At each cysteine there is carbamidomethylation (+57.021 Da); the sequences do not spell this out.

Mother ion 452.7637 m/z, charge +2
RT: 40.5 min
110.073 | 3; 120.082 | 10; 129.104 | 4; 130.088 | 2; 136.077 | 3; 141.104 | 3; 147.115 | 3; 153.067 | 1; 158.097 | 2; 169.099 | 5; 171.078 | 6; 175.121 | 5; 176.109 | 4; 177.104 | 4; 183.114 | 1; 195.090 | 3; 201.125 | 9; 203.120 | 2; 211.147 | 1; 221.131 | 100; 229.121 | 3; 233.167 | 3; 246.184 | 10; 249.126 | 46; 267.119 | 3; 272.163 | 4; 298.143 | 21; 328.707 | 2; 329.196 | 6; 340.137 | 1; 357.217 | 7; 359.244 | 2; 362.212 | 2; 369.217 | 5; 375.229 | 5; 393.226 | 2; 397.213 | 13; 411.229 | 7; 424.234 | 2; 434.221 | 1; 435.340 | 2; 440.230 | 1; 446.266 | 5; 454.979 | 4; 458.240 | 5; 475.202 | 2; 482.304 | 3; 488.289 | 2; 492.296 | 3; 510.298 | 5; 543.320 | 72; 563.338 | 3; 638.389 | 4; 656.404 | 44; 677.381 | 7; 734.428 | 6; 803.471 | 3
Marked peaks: 147.12 [y1 +K], 246.18 [y2 +V], 375.23 [y3 +E], 446.27 [y4 +A], 543.32 [y5 +P], 272.16 [y5++], 656.40 [y6 +L], 328.71 [y6++], 803.47 [y7 +F], 249.13 [b2 +TF], 362.21 [b3 +L], 129.10 [y1-H2O], 130.09 [y1-NH3], 357.22 [y3-H2O], 638.39 [y6-H2O], 221.13 [a2], 141.10 [int. PA-CO], 169.10 [int. PA], 201.13 [int. EV-CO], 211.15 [int. LP], 229.12 [int. EV], 298.14 [int. PAE], 397.21 [int. PAEV], 411.23 [int. LPAE], 120.08 [F immonium]
Possible sequences:
1. TFLPAEVK (confidence 99%)
Monoisotopic mass: 903.5066 Da; Precursor error: +6.9 ppm; Intensity explained: 79%; Cleavages seen: 7 of 7; From protein: Interferon-induced helicase C domain-containing protein 1 (IFIH1, Q9BYX4); Protein positions: 36-43; Observed mass: 903.513 Da

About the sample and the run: The sample material stems from Homo sapiens. Note that fragmentation was by HCD.